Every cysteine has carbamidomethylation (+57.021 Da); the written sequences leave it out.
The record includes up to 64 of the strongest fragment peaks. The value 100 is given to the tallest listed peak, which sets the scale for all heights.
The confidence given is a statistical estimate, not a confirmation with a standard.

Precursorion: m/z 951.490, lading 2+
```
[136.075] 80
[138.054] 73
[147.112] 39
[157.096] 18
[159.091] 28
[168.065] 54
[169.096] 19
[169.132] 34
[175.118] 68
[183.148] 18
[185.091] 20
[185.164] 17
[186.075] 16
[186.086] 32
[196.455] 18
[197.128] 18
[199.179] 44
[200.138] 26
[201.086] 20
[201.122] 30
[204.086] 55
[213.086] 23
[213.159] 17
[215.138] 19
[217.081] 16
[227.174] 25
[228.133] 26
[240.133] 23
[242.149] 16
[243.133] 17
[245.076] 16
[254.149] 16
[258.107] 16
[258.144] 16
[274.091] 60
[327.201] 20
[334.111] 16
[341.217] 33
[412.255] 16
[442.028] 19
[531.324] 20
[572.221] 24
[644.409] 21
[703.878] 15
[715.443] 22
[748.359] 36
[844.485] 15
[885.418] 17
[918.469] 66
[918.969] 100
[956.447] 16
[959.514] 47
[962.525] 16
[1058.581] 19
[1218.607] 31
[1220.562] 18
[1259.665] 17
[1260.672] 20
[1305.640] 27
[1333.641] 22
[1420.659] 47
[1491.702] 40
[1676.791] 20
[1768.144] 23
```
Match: EALAALLTYAHPEEFAR (prob. 0.90)
Modified residues: none | Intensity explained: 15% | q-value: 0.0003 | Protein: Protein transport protein Sec31A (SEC31B, A0A671XY19) | Measured neutral mass: 1900.965 Da | Residues whose order the peaks leave open: E1-A2, L3-L6, T8-Y9, P12-A16
Ions assigned:
- 136.075: immonium Y
- 175.118: y1
- 201.086: b2
- 748.359: y6
- 885.418: y7
- 956.447: y8
- 1220.562: y10
- 1333.641: y11

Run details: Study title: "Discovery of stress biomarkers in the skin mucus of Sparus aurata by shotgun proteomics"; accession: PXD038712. Taxon: Sparus aurata. Sample conditions: material: skin mucus; treatment: hypoxia. The digest was prepared with trypsin. What were the spectra measured on? Q Exactive.